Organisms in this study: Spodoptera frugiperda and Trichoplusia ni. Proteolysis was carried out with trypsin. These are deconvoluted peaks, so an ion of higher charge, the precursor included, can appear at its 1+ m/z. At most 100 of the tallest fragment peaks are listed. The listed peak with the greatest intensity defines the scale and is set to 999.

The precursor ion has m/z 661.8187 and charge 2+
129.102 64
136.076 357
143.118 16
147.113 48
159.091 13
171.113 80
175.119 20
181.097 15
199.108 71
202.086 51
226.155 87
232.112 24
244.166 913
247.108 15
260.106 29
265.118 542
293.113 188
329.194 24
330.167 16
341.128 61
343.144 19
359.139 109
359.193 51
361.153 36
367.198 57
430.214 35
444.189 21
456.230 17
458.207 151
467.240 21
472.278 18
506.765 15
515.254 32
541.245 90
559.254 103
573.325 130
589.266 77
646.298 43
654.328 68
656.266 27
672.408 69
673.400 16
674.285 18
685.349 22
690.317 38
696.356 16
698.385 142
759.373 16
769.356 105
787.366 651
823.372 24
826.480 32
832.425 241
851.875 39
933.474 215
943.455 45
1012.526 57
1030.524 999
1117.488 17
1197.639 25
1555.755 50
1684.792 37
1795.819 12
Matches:
  YEPTC[+57.0215]VTIDPK - 99%
Molecular formula: C58H91N13O20S
Precursor error: +0.3 ppm
Source protein: Actin-interacting protein 1 (LOC113501771, A0A7E5WEF2)
Protein positions: 452-462
Species: Trichoplusia ni
Measured neutral mass: 1321.623 Da
Residues whose order the peaks leave open: Y1-E2, C5-V6
Annotated peaks: 129.102 [y1-H2O] | 136.076 [imm(Y)] | 147.113 [y1] | 171.113 [internal PT-CO] | 181.097 [internal PT-H2O] | 199.108 [internal PT] | 226.155 [y2-H2O] | 232.112 [internal C[+57.0215]V-CO] | 244.166 [y2] | 260.106 [internal C[+57.0215]V] | 265.118 [a2] | 293.113 [b2] | 330.167 [internal TID] | 341.128 [internal PTC[+57.0215]-H2O] | 343.144 [internal TC[+57.0215]V-H2O] | 359.139 [internal PTC[+57.0215]] | 359.193 [y3] | 361.153 [internal TC[+57.0215]V] | 458.207 [internal PTC[+57.0215]V] | 467.240 [y8^2] | 472.278 [y4] | 506.765 [y9-H2O^2] | 559.254 [internal PTC[+57.0215]VT] | 573.325 [y5] | 832.425 [y7] | 933.474 [y8] | 1030.524 [y9]